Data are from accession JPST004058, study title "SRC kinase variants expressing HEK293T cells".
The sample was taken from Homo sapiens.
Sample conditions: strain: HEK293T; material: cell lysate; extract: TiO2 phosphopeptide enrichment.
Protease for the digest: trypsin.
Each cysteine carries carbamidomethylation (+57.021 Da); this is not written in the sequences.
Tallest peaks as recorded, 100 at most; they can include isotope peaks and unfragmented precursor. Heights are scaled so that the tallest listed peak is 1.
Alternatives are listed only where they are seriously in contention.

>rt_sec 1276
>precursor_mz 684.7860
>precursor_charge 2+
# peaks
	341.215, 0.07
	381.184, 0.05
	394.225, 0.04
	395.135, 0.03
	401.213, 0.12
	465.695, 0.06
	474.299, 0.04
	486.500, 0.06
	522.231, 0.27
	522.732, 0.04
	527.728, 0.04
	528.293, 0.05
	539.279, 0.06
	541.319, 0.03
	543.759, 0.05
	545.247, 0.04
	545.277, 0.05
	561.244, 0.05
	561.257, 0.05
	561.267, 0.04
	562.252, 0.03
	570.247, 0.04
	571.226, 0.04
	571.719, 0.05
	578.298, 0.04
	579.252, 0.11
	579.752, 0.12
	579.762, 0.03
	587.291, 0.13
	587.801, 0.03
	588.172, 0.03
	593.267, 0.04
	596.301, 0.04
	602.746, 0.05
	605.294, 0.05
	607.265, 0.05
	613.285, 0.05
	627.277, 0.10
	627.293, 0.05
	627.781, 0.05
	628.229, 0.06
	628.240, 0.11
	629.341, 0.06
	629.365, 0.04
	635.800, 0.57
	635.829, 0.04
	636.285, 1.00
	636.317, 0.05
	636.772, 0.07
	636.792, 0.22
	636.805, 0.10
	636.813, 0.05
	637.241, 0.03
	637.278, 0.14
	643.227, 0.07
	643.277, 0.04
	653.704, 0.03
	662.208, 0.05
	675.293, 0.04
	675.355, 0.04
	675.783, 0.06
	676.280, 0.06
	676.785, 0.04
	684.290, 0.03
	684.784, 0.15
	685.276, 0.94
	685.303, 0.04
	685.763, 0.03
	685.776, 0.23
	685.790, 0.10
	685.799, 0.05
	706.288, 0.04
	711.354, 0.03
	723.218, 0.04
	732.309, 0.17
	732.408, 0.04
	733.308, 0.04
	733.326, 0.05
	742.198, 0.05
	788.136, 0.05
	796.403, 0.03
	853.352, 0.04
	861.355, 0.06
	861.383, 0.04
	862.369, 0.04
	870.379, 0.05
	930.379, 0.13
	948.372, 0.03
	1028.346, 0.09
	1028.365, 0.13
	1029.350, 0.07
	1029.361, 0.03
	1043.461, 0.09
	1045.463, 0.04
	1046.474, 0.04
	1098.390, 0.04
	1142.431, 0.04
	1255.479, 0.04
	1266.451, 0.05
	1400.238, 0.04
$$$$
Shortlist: {"INIS[Phospho]EGNCPER": 0.99}
Modifications: phosphorylation on S4 | Formula: C51H86N17O23PS | Monoisotopic mass: 1367.5541 Da | Precursor mass error: +2.5 ppm | Bonds covered: 8 of 10 | Order not fixed by the main ion series: P9-R11
Interpreted peaks: parent-H3PO4²⁺ (635.80) | y9-H3PO4²⁺ (522.23) | y6 (732.31) | parent²⁺ (684.78) | y8-H3PO4 (930.38) | y3 (401.21) | y10-H3PO4²⁺ iso1 (579.75) | y10²⁺ (628.24) | y10-H3PO4²⁺ (579.25) | y8 (1028.35) | y9-H3PO4 (1043.46) | y8 iso1 (1029.35) | b3 (341.22) | y7 (861.36) | y8-H3PO4²⁺ (465.70) | parent-NH3²⁺ (676.28) | b5-H3PO4 (539.28) | parent-H2O²⁺ (675.78) | y4 (561.24) | b8-H3PO4 (870.38) | b6-H3PO4 (596.30) | y9-H3PO4²⁺ iso1 (522.73) | y9²⁺ (571.23) | parent-NH3²⁺ iso1 (676.79) | y6 iso1 (733.31) | y10 (1255.48) | y5 (675.29) | int. NIS[Phospho] (395.14) | y4 iso1 (562.25)